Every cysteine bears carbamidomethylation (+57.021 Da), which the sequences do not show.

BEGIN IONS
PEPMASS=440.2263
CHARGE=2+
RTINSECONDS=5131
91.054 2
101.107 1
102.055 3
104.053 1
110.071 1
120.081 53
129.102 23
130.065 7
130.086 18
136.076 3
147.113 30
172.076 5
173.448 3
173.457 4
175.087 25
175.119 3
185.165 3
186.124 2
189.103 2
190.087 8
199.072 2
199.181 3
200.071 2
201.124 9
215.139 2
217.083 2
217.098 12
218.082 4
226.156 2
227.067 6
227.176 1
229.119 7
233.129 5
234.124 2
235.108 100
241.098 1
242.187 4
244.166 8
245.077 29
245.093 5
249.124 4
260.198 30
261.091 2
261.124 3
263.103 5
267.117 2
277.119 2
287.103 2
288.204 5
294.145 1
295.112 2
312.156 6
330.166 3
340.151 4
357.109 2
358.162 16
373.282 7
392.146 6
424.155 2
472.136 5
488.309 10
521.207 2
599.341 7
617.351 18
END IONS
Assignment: DFEDILK (near certain, 99%)
Chemical formula: C40H62N8O14
Precursor error: -0.6 ppm
Intensity explained: 74%
Bonds covered: 5 of 6
Protein's organism: Fusobacterium nucleatum
Labelled peaks:
147.113,y_1 +K
260.198,y_2 +L
373.282,y_3 +I
488.309,y_4 +D
617.351,y_5 +E
263.103,b_2 +DF
392.146,b_3 +E
129.102,y_1-H2O
130.086,y_1-NH3
242.187,y_2-H2O
599.341,y_5-H2O
245.093,b_2-H2O
235.108,a_2
199.181,internal-IL-CO
201.124,internal-DI-CO
217.083,internal-ED-CO
227.067,internal-ED-H2O
227.176,internal-IL
229.119,internal-DI
245.077,internal-ED
249.124,internal-FE-CO
277.119,internal-FE
340.151,internal-EDI-H2O
358.162,internal-EDI
101.107,immonium K
102.055,immonium E
120.081,immonium F

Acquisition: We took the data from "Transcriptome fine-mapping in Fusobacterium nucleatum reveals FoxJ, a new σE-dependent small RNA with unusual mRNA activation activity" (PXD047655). The biological material was derived from Fusobacterium nucleatum subsp. nucleatum ATCC 23726. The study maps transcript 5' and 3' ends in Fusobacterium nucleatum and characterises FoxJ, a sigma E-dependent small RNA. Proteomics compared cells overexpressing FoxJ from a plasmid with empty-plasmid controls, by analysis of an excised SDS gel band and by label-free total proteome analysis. Sample details: strain: ATCC 23726; material: cells; genome: NZ_CP028109.1. Protein cleavage by trypsin. MS instrument: Orbitrap Fusion | fragmentation: HCD.